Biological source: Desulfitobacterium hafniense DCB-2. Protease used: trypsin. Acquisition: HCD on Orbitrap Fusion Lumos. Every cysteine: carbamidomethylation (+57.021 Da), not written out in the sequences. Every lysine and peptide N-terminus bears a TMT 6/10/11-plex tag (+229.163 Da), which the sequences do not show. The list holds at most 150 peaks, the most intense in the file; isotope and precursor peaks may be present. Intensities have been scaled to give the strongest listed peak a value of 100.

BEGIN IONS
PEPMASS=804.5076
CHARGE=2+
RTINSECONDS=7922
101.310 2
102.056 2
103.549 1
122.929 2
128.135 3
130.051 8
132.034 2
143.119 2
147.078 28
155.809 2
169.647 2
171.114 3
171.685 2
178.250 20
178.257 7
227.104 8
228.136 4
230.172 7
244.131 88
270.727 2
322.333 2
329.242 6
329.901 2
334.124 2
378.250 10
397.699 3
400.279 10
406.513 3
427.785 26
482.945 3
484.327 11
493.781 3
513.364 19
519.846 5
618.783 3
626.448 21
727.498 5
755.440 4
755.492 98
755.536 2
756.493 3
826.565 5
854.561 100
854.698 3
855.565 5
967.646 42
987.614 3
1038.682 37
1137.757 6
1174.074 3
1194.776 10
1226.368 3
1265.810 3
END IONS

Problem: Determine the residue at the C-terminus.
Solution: Glutamine [Q].

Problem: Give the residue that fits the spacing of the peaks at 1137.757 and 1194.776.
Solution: The spacing of 57.019 matches glycine (G), whose residue mass is 57.021.

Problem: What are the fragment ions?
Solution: 147.078 = y1 +Q; 244.131 = y2 +P; 329.242 = b1 +V; 400.279 = b2 +A; 513.364 = b3 +L; 626.448 = b4 +L; 755.492 = b5 +E; 854.561 = b6 +V; 967.646 = b7 +L; 1038.682 = b8 +A; 1137.757 = b9 +V; 1194.776 = b10 +G; 1265.810 = b11 +A; 227.104 = y2-NH3; 727.498 = a5; 826.565 = a6; 143.119 = int(AV-CO); 171.114 = int(AV); 228.136 = int(AVG); 102.056 = imm(E); 230.172 = cleaved tag; 128.135 = reporter ion; 756.493 = b5 13C; 855.565 = b6 13C

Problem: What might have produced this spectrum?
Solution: VALLEVLAVGAVPQ
Probability correct: 99%